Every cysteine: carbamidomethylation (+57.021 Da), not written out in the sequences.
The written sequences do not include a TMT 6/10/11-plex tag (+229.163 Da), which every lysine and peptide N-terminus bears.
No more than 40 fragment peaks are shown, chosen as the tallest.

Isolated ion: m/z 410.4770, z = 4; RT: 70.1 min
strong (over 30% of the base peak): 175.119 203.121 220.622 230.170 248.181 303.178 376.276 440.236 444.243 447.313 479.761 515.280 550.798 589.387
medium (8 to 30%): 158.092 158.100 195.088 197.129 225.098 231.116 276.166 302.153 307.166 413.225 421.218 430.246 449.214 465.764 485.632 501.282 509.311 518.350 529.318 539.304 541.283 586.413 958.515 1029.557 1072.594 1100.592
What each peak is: 175.119 -> y1 | 303.178 -> y3 | 440.236 -> y4 | 220.622 -> y4^2 | 539.304 -> y5 | 444.243 -> b6^2 | 958.515 -> b7 | 479.761 -> b7^2 | 1029.557 -> b8 | 515.280 -> b8^2 | 1100.592 -> b9 | 550.798 -> b9^2 | 158.092 -> y1-NH3 | 1072.594 -> a9 | 195.088 -> int HG | 230.170 -> tag ion
Sequences that fit:
1) TRAEAEAAAVHGAR (prob. 0.99)
Modifications: only the fixed ones | Formula: C65[13C]4H116N23[15N]O22 | Mass error: -0.7 ppm | Matched intensity: 55% | Backbone bonds with an ion: 7 of 13 | From protein: RNA-binding protein 26 (RBM26, Q5T8P6) | Species: Homo sapiens | Measured neutral mass: 1637.879 Da | Stretches of unproven order: T1-E6, G12-A13

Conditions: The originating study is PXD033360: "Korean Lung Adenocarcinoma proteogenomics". Sample: Homo sapiens. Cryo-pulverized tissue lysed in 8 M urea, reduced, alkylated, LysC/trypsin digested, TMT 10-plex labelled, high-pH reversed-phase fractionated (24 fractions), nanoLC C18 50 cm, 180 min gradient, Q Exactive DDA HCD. Recorded for this sample: material: lung tissue; clinical group: never-smoker lung adenocarcinoma without EGFR or ALK alteration; extract: tryptic peptides, high-pH reversed-phase fraction, global proteome; fraction: 10. Proteolysis: trypsin. Fragmentation by HCD; spectra measured on Q Exactive.